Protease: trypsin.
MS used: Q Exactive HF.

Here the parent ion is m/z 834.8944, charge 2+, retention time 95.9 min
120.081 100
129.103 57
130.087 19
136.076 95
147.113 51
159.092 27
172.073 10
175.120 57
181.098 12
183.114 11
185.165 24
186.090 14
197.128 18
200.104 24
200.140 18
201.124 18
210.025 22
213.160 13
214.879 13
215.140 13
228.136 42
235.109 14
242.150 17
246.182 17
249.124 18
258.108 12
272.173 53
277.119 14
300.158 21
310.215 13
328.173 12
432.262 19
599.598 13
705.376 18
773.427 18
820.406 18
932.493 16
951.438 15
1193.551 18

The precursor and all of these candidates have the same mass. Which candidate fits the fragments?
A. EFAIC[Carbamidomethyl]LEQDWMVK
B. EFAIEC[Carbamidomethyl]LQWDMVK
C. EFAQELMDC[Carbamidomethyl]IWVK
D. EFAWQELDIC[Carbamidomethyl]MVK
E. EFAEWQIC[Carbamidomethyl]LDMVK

C. Compare the matched b and y ions: 3 for A, 3 for B, 7 for C, 3 for D and 3 for E.

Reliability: 0.99
Peak assignments: imm(F) (120.081), y(1)-H2O (129.103), y(1)-NH3 (130.087), y(1) (147.113), imm(W) (159.092), y(2) (246.182), a(2) (249.124), b(2) (277.119), y(3) (432.262), y(5) (705.376), y(6) (820.406), y(7) (951.438)